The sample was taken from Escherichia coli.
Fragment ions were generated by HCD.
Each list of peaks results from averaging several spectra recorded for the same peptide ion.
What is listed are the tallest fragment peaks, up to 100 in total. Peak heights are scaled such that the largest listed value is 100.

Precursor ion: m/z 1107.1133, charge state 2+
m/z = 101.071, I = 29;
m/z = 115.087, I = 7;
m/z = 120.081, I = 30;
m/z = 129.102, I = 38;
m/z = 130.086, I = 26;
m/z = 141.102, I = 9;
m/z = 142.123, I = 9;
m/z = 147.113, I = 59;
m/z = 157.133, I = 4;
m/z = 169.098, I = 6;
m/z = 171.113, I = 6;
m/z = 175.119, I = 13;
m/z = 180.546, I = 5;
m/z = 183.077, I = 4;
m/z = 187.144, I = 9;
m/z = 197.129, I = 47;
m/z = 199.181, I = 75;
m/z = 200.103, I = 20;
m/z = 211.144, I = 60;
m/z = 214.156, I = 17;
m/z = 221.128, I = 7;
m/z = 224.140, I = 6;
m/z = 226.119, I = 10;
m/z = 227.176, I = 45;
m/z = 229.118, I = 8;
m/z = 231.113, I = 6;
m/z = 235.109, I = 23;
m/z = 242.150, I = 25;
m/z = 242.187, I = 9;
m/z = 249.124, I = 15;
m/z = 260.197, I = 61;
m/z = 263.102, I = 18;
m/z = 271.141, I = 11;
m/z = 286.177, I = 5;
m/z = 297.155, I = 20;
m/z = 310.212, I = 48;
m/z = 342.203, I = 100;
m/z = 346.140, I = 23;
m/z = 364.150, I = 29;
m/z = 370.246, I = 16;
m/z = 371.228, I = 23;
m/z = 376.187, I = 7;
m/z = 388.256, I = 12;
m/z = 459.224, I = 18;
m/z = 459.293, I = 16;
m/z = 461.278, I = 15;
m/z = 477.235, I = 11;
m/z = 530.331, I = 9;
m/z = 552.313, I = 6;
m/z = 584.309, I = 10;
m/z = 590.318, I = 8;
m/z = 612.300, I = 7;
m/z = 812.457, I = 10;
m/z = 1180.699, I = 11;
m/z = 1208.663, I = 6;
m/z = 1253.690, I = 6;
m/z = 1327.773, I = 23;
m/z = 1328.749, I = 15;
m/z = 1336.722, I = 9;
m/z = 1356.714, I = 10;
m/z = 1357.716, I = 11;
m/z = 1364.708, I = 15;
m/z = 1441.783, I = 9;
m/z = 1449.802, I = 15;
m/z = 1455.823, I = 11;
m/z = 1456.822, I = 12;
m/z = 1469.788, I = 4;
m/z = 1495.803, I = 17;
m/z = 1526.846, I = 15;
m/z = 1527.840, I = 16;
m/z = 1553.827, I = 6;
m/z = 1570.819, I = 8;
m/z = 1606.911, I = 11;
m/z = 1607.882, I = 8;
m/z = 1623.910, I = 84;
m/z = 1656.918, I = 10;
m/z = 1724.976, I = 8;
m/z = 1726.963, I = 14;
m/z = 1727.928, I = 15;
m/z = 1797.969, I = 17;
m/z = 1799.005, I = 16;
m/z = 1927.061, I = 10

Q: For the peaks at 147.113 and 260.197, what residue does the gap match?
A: A difference of 113.084 is observed; it matches leucine or isoleucine (L/I), residue mass 113.084.

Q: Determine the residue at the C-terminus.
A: K = lysine.

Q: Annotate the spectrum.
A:
| m/z | ion |
|---|---|
| 101.071 | imm(Q) |
| 120.081 | imm(F) |
| 129.102 | y1-H2O |
| 130.086 | y1-NH3 |
| 147.113 | y1 |
| 199.181 | a2 |
| 227.176 | b2 |
| 242.187 | y2-H2O |
| 260.197 | y2 |
| 271.141 | internal AAQ |
| 286.177 | internal TLA |
| 297.155 | internal PAQ |
| 370.246 | y3-H2O |
| 371.228 | y3-NH3 |
| 388.256 | y3 |
| 459.293 | y4 |
| 530.331 | y5 |
| 584.309 | a5 |
| 612.300 | b5 |
| 1570.819 | b14 |

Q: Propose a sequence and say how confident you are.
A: LLDFTPAQFTSLLTLAAQLK + a sodium ion in place of a proton (+21.982 Da) (site open)
Conf.: near certain

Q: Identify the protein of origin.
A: Ornithine carbamoyltransferase subunit F (argF, P06960), residues 12 to 31.